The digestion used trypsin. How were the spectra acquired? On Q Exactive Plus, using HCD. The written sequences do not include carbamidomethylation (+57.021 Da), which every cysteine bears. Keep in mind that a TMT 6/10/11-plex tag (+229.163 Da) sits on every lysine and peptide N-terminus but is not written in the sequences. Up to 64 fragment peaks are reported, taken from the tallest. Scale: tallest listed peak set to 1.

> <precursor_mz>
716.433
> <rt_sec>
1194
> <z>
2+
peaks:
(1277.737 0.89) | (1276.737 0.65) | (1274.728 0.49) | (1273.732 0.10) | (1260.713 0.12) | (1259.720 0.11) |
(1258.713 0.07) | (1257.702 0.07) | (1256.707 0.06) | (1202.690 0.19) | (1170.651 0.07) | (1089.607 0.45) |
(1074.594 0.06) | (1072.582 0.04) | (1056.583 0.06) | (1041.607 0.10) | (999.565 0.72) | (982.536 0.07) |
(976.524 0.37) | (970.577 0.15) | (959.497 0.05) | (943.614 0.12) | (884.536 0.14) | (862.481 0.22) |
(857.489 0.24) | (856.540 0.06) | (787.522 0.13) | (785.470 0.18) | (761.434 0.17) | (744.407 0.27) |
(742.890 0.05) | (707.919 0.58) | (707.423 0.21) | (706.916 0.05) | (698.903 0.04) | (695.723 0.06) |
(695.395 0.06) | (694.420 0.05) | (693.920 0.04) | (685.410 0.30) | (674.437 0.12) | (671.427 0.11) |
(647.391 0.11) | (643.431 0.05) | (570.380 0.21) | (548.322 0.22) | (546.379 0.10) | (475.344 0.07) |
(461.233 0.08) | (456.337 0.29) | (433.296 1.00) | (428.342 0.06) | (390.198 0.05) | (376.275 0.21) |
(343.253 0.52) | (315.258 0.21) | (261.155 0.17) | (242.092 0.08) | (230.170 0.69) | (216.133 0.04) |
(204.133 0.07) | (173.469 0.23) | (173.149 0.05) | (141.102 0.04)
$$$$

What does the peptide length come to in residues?
The peptide has 9 residues.

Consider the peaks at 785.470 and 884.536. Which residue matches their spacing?
The step is 99.066; valine (V) has residue mass 99.068 and matches it.

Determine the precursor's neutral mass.
With 1.00728 as the proton mass, (m/z − 1.00728) × 2 = 1430.851 Da.

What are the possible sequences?
LLNTNVDGK [0.99]

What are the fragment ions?
intact tag: 230.170
a1: 315.258
b1: 343.253
y1: 376.275
a2: 428.342
y2: 433.296
b2: 456.337
y3: 548.322
b3: 570.380
a4: 643.431
y4: 647.391
b4: 671.427
precursor-H2O(2+): 707.423
precursor-NH3(2+): 707.919
y5-NH3: 744.407
y5: 761.434
b5: 785.470
a6: 856.540
y6: 862.481
b6: 884.536
y7-NH3: 959.497
y7: 976.524
b7-NH3: 982.536
b7: 999.565
b8: 1056.583
y8-NH3: 1072.582
y8: 1089.607

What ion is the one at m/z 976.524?
mz=976.524; ion=y7; description=the last 7 residues (NTNVDGK), charge 1+